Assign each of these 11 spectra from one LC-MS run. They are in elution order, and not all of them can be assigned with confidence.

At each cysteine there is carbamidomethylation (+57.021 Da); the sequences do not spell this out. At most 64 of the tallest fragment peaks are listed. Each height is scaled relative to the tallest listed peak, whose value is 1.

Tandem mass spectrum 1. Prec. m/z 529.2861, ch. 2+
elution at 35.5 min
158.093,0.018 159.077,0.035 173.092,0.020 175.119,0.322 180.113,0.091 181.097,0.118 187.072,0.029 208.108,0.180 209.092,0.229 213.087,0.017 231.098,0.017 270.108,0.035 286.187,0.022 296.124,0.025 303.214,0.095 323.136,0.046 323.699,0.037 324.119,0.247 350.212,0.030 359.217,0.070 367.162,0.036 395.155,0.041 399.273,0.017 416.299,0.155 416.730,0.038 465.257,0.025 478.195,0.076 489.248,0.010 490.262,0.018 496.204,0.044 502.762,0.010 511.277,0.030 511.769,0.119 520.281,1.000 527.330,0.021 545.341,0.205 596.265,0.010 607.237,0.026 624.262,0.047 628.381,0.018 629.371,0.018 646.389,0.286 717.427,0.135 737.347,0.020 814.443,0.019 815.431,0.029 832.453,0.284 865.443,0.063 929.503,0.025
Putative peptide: QPDATELKR
Match probability: 0.99
Other possibilities: none
PTMs: none | Formula: C44H76N14O16 | Bonds covered: 8 of 8 | Species: Ruegeria pomeroyi
Matched peaks:
175.119 y1 +R
303.214 y2 +K
416.299 y3 +L
545.341 y4 +E
646.389 y5 +T
323.699 y5(2+)
717.427 y6 +A
359.217 y6(2+)
832.453 y7 +D
416.730 y7(2+)
929.503 y8 +P
465.257 y8(2+)
158.093 y1-NH3
286.187 y2-NH3
399.273 y3-NH3
527.330 y4-H2O
628.381 y5-H2O
350.212 y6-H2O(2+)
814.443 y7-H2O
815.431 y7-NH3
208.108 b2-H2O
209.092 b2-NH3
323.136 b3-H2O
324.119 b3-NH3
395.155 b4-NH3
496.204 b5-NH3
624.262 b6-H2O
737.347 b7-H2O
865.443 b8-H2O
520.281 prec-H2O(2+)
159.077 internal DA-CO
173.092 internal AT
187.072 internal DA
213.087 internal PD
231.098 internal TE

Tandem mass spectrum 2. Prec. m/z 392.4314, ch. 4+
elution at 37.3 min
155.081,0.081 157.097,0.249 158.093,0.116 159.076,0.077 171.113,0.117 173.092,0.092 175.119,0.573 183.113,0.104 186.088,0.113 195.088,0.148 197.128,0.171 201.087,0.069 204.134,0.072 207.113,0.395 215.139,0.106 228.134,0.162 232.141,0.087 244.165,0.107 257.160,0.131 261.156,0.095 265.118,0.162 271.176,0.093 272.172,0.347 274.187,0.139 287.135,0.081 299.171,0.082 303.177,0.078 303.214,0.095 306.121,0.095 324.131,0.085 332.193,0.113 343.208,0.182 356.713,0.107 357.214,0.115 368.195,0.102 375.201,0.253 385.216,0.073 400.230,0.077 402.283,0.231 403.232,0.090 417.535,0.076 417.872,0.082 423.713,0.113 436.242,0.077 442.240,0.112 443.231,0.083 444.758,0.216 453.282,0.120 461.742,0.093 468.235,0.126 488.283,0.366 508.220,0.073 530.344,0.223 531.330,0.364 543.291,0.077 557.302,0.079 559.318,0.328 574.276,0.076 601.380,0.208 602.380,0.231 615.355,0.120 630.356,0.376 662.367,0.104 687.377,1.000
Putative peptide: AYEGHMEAM(ox)EVRK
Match probability: 0.55
Other possibilities: AYEGHM(ox)EAMEVRK (prob. 0.35)
Species: Ruegeria pomeroyi
Matched peaks (best match):
303.214 y2 +RK
402.283 y3 +V
531.330 y4 +E
375.201 y6(2+) +AM(ox)
257.160 y4-H2O(2+)
207.113 a2

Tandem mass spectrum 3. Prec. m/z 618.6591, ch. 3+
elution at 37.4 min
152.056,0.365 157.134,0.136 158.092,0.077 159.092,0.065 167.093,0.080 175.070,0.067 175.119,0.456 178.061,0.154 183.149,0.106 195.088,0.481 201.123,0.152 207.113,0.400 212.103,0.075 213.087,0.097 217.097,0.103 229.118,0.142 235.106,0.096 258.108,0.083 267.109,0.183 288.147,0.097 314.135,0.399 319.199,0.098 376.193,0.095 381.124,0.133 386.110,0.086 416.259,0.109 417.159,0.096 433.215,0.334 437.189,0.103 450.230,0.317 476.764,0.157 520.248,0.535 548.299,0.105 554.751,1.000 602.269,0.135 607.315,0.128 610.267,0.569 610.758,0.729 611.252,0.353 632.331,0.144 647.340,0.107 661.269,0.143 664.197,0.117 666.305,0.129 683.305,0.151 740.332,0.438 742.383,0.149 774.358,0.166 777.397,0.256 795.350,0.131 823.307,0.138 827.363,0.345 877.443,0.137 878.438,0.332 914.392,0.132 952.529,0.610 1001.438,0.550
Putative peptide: GHHEAELKPLAQSHATK
Match probability: 0.90
Other possibilities: none
PTMs: none | Formula: C80H128N26O25 | Bonds covered: 6 of 16 | Species: Equus caballus
Matched peaks:
319.199 y3 +ATK
742.383 y7
952.529 y9 +PL
476.764 y9(2+)
195.088 b2 +GH
661.269 b6
774.358 b7 +L
314.135 b3-H2O
647.340 b12-H2O(2+)
167.093 a2

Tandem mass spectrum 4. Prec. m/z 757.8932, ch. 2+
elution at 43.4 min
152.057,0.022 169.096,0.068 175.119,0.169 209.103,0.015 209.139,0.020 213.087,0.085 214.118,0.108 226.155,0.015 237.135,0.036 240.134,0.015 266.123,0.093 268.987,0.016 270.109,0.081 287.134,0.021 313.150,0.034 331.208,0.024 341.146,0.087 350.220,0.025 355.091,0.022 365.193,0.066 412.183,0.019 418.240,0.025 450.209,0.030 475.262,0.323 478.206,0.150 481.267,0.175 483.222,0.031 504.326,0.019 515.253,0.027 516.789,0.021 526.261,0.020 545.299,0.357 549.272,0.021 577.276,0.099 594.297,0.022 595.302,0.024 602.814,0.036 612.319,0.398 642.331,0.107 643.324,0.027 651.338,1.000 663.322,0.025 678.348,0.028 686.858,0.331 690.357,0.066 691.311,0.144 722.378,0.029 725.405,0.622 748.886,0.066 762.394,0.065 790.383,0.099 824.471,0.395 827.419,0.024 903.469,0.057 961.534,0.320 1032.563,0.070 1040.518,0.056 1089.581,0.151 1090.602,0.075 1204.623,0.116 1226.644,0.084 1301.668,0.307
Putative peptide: AAAPDGAHVLHGSGVR
Match probability: 0.99
Other possibilities: none
PTMs: none | Formula: C64H103N23O20 | Bonds covered: 14 of 15 | Species: Ruegeria pomeroyi
Matched peaks:
175.119 y1 +R
331.208 y3 +GV
418.240 y4 +S
475.262 y5 +G
612.319 y6 +H
725.405 y7 +L
824.471 y8 +V
961.534 y9 +H
481.267 y9(2+)
1032.563 y10 +A
516.789 y10(2+)
1089.581 y11 +G
545.299 y11(2+)
1204.623 y12 +D
602.814 y12(2+)
1301.668 y13 +P
651.338 y13(2+)
686.858 y14(2+) +A
722.378 y15(2+) +A
214.118 b3 +AAA
483.222 b6 +PDG
691.311 b8 +AH
790.383 b9 +V
903.469 b10 +L
1040.518 b11 +H
549.272 b12(2+) +G
595.302 y6-NH3
594.297 y12-NH3(2+)
642.331 y13-H2O(2+)
678.348 y14-NH3(2+)
663.322 a8
748.886 prec-H2O(2+)
169.096 internal AP
209.103 internal AH
209.139 internal HV-CO
213.087 internal PD
237.135 internal HV
240.134 internal AAP
266.123 internal GAH
270.109 internal PDG
341.146 internal APDG
350.220 internal HVL
365.193 internal GAHV
478.206 internal PDGAH
577.276 internal PDGAHV

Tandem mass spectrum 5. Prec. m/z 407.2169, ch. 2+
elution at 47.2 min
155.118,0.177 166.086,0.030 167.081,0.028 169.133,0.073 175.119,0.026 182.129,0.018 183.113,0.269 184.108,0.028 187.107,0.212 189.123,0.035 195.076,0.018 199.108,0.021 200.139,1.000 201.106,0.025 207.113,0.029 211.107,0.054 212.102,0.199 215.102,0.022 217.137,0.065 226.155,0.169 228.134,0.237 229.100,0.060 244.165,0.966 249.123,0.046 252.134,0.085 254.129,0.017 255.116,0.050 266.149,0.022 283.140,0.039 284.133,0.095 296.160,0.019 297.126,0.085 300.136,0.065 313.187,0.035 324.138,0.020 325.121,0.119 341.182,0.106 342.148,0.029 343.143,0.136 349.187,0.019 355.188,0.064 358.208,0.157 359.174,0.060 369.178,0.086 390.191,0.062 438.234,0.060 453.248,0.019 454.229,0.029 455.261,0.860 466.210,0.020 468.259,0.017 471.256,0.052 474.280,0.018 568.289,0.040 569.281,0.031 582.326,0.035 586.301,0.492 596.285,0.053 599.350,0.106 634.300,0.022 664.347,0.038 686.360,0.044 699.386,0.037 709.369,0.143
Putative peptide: NLMPNPK
Match probability: 0.99
Other possibilities: none
PTMs: none | Formula: C35H60N10O10S | Bonds covered: 5 of 6 | Species: Ruegeria pomeroyi
Matched peaks:
244.165 y2 +PK
358.208 y3 +N
455.261 y4 +P
586.301 y5 +M
699.386 y6 +L
228.134 b2 +NL
359.174 b3 +M
226.155 y2-H2O
341.182 y3-NH3
438.234 y4-NH3
211.107 b2-NH3
342.148 b3-NH3
200.139 a2
184.108 internal PN-CO
201.106 internal MP-CO
212.102 internal PN
229.100 internal MP
343.143 internal MPN

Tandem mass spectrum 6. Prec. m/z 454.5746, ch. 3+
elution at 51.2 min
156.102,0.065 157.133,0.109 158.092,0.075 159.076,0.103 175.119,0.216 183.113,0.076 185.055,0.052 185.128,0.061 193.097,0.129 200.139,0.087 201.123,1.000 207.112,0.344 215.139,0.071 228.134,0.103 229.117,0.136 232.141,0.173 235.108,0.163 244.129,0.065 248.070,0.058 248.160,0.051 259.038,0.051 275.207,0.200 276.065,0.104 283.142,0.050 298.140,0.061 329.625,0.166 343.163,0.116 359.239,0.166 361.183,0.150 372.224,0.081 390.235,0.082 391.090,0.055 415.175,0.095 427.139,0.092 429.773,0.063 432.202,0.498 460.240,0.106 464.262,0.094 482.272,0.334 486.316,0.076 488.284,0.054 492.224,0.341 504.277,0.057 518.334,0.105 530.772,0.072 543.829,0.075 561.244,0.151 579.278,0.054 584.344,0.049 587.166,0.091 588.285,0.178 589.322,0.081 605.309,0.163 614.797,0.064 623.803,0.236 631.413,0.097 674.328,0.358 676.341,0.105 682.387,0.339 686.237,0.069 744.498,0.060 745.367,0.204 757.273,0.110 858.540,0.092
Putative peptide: DCDINLIKDKK
Match probability: 0.90
Other possibilities: none
PTMs: only the fixed ones | Formula: C57H100N16O20S | Bonds covered: 8 of 10 | Species: Ruegeria pomeroyi
Matched peaks:
275.207 y2 +KK
390.235 y3 +D
518.334 y4 +K
631.413 y5 +I
744.498 y6 +L
858.540 y7 +N
429.773 y7(2+)
486.316 y8(2+) +I
543.829 y9(2+) +D
276.065 b2 +DC
391.090 b3 +D
372.224 y3-H2O
248.070 a2

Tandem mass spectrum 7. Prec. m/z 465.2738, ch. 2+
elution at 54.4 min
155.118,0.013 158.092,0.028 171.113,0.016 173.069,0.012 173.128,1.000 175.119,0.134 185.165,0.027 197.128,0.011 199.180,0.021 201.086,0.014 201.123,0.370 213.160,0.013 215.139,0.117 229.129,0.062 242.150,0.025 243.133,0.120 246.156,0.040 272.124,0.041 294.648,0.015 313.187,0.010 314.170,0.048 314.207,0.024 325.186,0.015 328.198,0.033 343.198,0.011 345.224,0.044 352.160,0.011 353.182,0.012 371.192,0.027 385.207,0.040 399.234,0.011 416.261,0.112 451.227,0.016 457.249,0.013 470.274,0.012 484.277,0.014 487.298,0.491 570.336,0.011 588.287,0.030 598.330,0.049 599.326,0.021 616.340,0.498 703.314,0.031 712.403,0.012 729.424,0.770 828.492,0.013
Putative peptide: TVIEAAVAR
Match probability: 0.99
Other possibilities: none
PTMs: none | Formula: C40H72N12O13 | Bonds covered: 8 of 8 | Species: Ruegeria pomeroyi
Matched peaks:
175.119 y1 +R
246.156 y2 +A
345.224 y3 +V
416.261 y4 +A
487.298 y5 +A
616.340 y6 +E
729.424 y7 +I
828.492 y8 +V
201.123 b2 +TV
314.207 b3 +I
158.092 y1-NH3
229.129 y2-NH3
328.198 y3-NH3
399.234 y4-NH3
470.274 y5-NH3
598.330 y6-H2O
712.403 y7-NH3
173.128 a2
171.113 internal AV
185.165 internal VI-CO
201.086 internal EA
213.160 internal VI
215.139 internal IE-CO
242.150 internal AAV
243.133 internal IE
272.124 internal EAA
313.187 internal AAVA
314.170 internal IEA
371.192 internal EAAV
385.207 internal IEAA

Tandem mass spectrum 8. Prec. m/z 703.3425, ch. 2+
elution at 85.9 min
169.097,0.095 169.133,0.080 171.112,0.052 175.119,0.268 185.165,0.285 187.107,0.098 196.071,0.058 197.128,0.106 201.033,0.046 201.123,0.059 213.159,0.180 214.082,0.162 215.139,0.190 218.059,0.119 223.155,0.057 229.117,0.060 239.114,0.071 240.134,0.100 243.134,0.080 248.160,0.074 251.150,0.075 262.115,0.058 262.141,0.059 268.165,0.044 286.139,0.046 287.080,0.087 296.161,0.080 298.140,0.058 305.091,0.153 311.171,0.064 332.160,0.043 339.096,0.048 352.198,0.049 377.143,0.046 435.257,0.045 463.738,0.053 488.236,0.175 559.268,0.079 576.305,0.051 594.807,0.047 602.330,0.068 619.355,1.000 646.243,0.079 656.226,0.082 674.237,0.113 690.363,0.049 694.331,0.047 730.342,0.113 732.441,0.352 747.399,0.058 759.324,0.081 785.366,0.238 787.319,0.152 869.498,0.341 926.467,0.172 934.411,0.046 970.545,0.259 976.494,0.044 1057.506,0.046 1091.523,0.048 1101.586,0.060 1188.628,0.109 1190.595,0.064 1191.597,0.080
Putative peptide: GCSMTHLPSFIR
Match probability: 0.90
Other possibilities: none
PTMs: only the fixed ones | Formula: C60H96N18O17S2 | Bonds covered: 7 of 11 | Species: Ruegeria pomeroyi
Matched peaks:
175.119 y1 +R
619.355 y5
732.441 y6 +L
869.498 y7 +H
435.257 y7(2+)
970.545 y8 +T
1101.586 y9 +M
1188.628 y10 +S
594.807 y10(2+)
218.059 b2 +GC
305.091 b3 +S
674.237 b6 +MTH
787.319 b7 +L
602.330 y5-NH3
287.080 b3-H2O
656.226 b6-H2O
646.243 a6
759.324 a7
694.331 prec-H2O(2+)
223.155 internal HL-CO
239.114 internal TH
251.150 internal HL
332.160 internal PSF
352.198 internal THL

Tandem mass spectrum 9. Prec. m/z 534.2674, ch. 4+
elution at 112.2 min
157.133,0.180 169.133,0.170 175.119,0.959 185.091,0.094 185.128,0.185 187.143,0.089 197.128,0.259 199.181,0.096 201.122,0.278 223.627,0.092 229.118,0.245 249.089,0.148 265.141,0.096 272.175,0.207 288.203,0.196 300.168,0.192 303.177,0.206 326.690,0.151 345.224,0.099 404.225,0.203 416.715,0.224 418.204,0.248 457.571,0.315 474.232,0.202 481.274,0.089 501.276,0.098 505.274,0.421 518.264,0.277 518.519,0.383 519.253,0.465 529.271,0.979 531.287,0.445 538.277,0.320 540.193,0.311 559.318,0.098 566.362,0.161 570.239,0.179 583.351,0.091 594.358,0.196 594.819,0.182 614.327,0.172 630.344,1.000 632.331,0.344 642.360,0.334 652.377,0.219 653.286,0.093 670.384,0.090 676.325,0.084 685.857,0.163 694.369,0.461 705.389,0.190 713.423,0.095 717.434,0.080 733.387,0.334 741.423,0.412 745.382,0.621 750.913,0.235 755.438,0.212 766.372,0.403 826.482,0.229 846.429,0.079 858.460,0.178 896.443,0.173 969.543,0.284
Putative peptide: M(ox)EEDLLQALKDTVADRDR
Match probability: 0.99
Other possibilities: none
PTMs: oxidation on M1 | Formula: C87H148N26O34S | Bonds covered: 9 of 17 | Species: Ruegeria pomeroyi
Matched peaks:
175.119 y1 +R
223.627 y3(2+) +RD
416.715 y7(2+)
474.232 y8(2+) +D
538.277 y9(2+) +K
594.819 y10(2+) +L
630.344 y11(2+) +A
694.369 y12(2+) +Q
750.913 y13(2+) +L
529.271 y9-H2O(2+)
685.857 y12-NH3(2+)
570.239 b5-CH4SO
249.089 a2
518.264 prec-CH4SO(4+)
518.519 prec-CH4SO(4+)+i

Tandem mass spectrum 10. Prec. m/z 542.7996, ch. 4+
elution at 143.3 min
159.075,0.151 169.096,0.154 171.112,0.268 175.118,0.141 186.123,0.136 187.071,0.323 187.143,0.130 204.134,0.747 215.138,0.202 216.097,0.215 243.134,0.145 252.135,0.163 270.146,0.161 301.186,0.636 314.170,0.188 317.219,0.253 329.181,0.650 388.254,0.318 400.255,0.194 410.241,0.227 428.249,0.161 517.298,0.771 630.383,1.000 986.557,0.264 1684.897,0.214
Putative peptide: SAGIVVADSPATLGEAVLEAIGK
Match probability: 0.90
Other possibilities: none
PTMs: none | Formula: C95H162N24O33 | Bonds covered: 10 of 22 | Species: Ruegeria pomeroyi
Matched peaks:
204.134 y2 +GK
317.219 y3 +I
388.254 y4 +A
517.298 y5 +E
630.383 y6 +L
986.557 y10
159.075 b2 +SA
216.097 b3 +G
329.181 b4 +I
428.249 b5 +V
186.123 y2-H2O
410.241 b5-H2O
301.186 a4
400.255 a5
169.096 internal PA
171.112 internal GI
187.071 internal AD
187.143 internal TL-CO
215.138 internal TL
243.134 internal LE
252.135 internal PAT-H2O
270.146 internal PAT
314.170 internal LEA

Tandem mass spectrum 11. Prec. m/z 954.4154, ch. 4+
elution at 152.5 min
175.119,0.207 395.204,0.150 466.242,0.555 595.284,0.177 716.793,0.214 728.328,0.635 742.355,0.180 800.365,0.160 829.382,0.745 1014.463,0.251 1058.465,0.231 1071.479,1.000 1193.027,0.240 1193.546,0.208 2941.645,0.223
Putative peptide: GDNRDAVAGSNMNEGGSYGIHYSYDLGGGASFEAGYR
Match probability: 0.90
Other possibilities: none
PTMs: none | Formula: C161H232N48O59S | Bonds covered: 9 of 36 | Species: Ruegeria pomeroyi
Matched peaks:
175.119 y1 +R
395.204 y3 +GY
466.242 y4 +A
595.284 y5 +E
742.355 y6 +F
829.382 y7 +S
1014.463 y10 +GGA
1071.479 y11 +G
728.328 b7

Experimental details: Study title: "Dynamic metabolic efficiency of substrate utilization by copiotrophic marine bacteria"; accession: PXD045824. The study covers Alteromonas macleodii and Ruegeria pomeroyi DSS-3. Experimental condition: strain: DSS-3; material: cells; medium: acetate. Protease used: trypsin. MS used: Orbitrap Fusion.